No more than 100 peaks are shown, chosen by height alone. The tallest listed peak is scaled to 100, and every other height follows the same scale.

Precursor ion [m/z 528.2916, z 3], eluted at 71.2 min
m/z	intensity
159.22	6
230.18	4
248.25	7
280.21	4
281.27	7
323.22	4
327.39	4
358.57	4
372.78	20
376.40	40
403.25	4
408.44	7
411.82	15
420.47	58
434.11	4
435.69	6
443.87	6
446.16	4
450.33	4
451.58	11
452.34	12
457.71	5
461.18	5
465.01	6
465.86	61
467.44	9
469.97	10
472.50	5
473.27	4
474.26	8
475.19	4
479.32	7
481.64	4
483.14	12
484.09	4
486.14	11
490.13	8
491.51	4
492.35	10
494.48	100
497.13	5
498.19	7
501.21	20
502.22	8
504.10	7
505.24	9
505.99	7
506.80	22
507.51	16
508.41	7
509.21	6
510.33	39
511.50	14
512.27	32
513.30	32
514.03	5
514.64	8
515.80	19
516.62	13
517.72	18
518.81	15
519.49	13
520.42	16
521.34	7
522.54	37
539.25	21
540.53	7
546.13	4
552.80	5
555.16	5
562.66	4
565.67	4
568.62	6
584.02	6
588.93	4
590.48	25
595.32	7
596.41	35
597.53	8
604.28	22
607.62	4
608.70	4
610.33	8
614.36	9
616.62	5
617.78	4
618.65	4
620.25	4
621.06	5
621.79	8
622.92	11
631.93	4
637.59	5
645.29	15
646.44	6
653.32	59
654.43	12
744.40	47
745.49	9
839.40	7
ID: [TMT6plex]-HMFVWGGYK[TMT6plex], 99%
Modifications: a TMT 6/10/11-plex tag on the N-terminus and a TMT 6/10/11-plex tag on K9
Calculated monoisotopic mass: 1581.8532 Da
Intensity explained: 45%
Bonds covered: 7 of 8
From protein: Kelch domain-containing protein 2 (KLHDC2, Q9Y2U9)
Protein positions: 43-51
Taxon: Homo sapiens
Residues whose order the peaks leave open: H1-M2
Fragment assignments: 376.40 -> y1+, 539.25 -> y2+, 596.41 -> y3+, 653.32 -> y4+, 839.40 -> y5+, 420.47 -> y5++, 469.97 -> y6++, 498.19 -> b2+, 645.29 -> b3+, 744.40 -> b4+, 372.78 -> b4++, 465.86 -> b5++, 494.48 -> b6++, 604.28 -> b8++, 522.54 -> parent-H2O+++, 597.53 -> y3+ isotope, 646.44 -> b3+ isotope, 654.43 -> y4+ isotope, 745.49 -> b4+ isotope

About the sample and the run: Derived from Homo sapiens. Sample details: material: cells; health: high grade serous ovarian cancer; extract: acetyl-lysine peptide enrichment (acetylome); multiplexed conditions: cell line pairs (platinum-sensitive and resistant), carboplatin 8 h, 24 h or vehicle, plus bridge channel. The digesting enzyme was trypsin. Data were collected with CID fragmentation on Orbitrap Fusion. Fragment m/z values are accurate only to about 0.5.